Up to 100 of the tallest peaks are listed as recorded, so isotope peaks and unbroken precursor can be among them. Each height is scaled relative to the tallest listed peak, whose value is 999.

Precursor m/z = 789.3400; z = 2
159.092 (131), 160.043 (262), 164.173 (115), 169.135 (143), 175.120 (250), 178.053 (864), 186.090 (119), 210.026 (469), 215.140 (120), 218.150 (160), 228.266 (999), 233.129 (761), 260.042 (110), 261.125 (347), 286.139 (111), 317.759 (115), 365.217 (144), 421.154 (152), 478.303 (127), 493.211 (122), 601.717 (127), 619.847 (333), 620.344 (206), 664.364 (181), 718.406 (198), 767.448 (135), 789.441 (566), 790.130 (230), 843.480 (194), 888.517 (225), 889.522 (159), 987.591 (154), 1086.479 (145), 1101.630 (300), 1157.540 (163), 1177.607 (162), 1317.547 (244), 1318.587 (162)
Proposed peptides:
* PYC[+57.0215]ADC[+57.0215]FGELFAK (99%)
Modified residues: carbamidomethylation on C3 and carbamidomethylation on C6
Formula: C71H100N16O21S2
Calculated monoisotopic mass: 1576.6690 Da
Mass error: -2.3 ppm
Intensity explained: 26%
Bond coverage: 7 of 12
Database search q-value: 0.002
Neutral mass: 1576.665 Da
Fragment ions: a(2) = 233.13; b(2) = 261.13; y(11) = 1317.55; y(6) = 664.36; y(10) = 1157.54; y(2) = 218.15; b(3) = 421.15; y(9) = 1086.48; y(3) = 365.22; y(4) = 478.30

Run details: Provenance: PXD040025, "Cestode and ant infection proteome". Sample species: Temnothorax nylanderi. Digestion was done with trypsin. The instrument in this experiment was Q Exactive HF; ions were fragmented by HCD.